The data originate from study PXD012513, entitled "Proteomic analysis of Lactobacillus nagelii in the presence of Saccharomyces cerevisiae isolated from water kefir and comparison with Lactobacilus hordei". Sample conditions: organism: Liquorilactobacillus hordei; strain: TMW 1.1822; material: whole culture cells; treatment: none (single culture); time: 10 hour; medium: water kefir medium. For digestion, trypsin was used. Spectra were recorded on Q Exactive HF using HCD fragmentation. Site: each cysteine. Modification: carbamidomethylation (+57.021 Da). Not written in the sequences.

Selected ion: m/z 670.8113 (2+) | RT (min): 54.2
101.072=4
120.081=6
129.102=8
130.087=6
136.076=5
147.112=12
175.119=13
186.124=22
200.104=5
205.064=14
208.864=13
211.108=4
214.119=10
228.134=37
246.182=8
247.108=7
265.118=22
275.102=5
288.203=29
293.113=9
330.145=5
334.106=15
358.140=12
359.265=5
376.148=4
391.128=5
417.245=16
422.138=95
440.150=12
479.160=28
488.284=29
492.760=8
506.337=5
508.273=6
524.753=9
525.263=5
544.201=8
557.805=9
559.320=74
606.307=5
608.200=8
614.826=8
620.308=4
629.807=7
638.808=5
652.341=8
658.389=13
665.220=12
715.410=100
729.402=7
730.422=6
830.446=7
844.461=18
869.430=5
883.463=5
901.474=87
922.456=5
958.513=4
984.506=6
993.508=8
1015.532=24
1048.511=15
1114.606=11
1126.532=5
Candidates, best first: {"EYM(+15.99)GEGVAAEIR": "very strong"}
Formula: C56H89N15O21S; Error: +0.2 ppm; Matched intensity: 68%; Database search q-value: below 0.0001; Protein's organism: Liquorilactobacillus hordei
Fragment assignments: 175.119 (y1), 288.203 (y2), 417.245 (y3), 488.284 (y4), 559.320 (y5), 658.389 (y6), 715.410 (y7), 844.461 (y8), 901.474 (y9), 1048.511 (y10), 524.753 (y10++), 293.113 (b2), 440.150 (b3), 883.463 (y9-H2O), 984.506 (y10-CH4SO), 492.760 (y10-CH4SO++), 275.102 (b2-H2O), 376.148 (b3-CH4SO), 422.138 (b3-H2O), 479.160 (b4-H2O), 608.200 (b5-H2O), 665.220 (b6-H2O), 265.118 (a2), 638.808 (p-CH4SO++), 205.064 (internal M(+15.99)G), 334.106 (internal M(+15.99)GE), 391.128 (internal M(+15.99)GEG), 136.076 (immonium Y)
Likely interfering peptide: LNVGNNSHFIVK (2+), giving 147.112 (y1), 228.134 (b2), 246.182 (y2), 359.265 (y3), 506.337 (y4), 730.422 (y6), 958.513 (y8), 1015.532 (y9), 1114.606 (y10)